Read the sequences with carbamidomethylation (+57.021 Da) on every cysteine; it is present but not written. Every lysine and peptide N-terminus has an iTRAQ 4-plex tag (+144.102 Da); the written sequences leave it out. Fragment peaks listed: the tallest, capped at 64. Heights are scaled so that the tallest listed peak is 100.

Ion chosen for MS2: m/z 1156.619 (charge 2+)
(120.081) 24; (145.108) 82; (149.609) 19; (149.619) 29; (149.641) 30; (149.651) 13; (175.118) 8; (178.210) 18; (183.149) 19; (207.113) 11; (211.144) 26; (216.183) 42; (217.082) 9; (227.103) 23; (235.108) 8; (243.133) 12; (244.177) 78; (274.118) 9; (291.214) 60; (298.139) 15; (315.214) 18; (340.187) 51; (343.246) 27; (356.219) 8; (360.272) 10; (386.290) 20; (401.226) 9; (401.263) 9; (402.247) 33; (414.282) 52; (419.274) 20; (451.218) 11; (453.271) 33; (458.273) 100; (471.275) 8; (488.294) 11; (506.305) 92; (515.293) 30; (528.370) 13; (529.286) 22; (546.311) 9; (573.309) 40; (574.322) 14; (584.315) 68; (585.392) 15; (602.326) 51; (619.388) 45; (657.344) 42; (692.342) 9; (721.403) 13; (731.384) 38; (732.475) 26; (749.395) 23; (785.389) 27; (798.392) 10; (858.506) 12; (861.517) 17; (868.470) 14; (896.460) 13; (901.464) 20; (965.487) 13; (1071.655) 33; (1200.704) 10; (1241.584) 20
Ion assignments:
b3	458.273
y3	506.305
intact tag	145.108
b1	244.177
b5-H2O	584.315
y1	291.214
b5	602.326
int(EPL)	340.187
y4	619.388
a1	216.183
b6-H2O	731.384
y2-NH3	402.247
int(PLEL)	453.271
y8	1071.655
b4	515.293
b2	343.246
int(PL)	211.144
y5	732.475
imm F	120.081
int(EP)	227.103
b6	749.395
y2	419.274
b10	1241.584
int(PL-CO)	183.149
y6	861.517
a7	868.470
b7	896.460
b8-H2O	965.487
a6	721.403
int(LE)	243.133
y3-H2O	488.294
int(SF-CO)	207.113
y9	1200.704
y2-H2O	401.263
int(SE)	217.082
int(SF)	235.108
int(LEL)	356.219
Assignment: VVDGSFFSEEPLELLSQK (confident, 99%)
Modifications: only the fixed ones | Chemical formula: C100[13C]6H166N22[15N]2O33 | Share of listed intensity explained: 70% | Bonds covered: 15 of 17 | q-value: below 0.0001 | Protein match: Carboxylesterase 5A (Ces5a, Q6AW46) | Position in protein: 313-330 | Neutral mass: 2311.223 Da

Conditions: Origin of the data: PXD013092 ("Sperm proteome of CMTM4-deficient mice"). Material from Mus musculus was analysed. The sample: material: sperm; itraq mix: Cmtm4 knockout and wild type. Proteins were cut into peptides with trypsin. Spectra were acquired on Q Exactive.